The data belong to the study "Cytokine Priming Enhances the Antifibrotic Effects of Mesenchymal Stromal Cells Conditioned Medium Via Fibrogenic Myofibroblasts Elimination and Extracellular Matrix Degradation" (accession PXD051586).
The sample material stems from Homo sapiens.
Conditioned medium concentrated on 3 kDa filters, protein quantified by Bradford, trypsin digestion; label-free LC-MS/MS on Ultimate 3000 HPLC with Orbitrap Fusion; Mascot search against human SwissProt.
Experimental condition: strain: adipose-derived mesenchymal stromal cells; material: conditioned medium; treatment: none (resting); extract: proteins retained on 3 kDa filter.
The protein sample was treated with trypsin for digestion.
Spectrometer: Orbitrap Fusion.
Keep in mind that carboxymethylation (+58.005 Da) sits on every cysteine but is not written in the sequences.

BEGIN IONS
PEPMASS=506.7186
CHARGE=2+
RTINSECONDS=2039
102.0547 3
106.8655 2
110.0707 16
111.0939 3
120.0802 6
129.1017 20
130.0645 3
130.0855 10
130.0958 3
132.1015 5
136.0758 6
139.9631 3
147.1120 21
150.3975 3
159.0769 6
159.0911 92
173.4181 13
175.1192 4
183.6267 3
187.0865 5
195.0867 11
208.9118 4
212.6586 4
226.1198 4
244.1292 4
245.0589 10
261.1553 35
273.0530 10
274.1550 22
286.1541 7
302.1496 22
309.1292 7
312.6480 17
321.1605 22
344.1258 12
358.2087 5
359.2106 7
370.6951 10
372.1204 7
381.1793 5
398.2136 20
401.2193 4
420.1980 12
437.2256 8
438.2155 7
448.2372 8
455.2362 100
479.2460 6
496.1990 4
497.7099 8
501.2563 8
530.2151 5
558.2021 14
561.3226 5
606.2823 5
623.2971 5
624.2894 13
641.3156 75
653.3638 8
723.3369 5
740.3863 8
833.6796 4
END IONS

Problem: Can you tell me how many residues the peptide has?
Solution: 8 amino acid residues.

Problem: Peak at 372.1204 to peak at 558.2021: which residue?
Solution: The residue mass of tryptophan (W) is 186.0793, which matches the gap of 186.0817.

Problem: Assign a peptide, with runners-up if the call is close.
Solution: [-17.0265]-QCVWGHNK
Probability correct: 0.99
Could also be: nothing close

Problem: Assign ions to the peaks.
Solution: {"imm H": 110.0707, "y1-H2O": 129.1017, "y1-NH3": 130.0855, "y1": 147.1120, "imm W": 159.0911, "int GH": 195.0867, "y2-NH3": 244.1292, "a2": 245.0589, "y2": 261.1553, "b2": 273.0530, "int VW": 286.1541, "int GHN": 309.1292, "y5-NH3++": 312.6480, "y5++": 321.1605, "a3": 344.1258, "y6++": 370.6951, "b3": 372.1204, "y3": 398.2136, "y4-H2O": 437.2256, "y4-NH3": 438.2155, "y4": 455.2362, "precursor-H2O++": 497.7099, "b4": 558.2021, "y5-NH3": 624.2894, "y5": 641.3156, "y6": 740.3863}

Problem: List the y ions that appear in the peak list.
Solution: y1, y2, y3, y4, y5 and y6.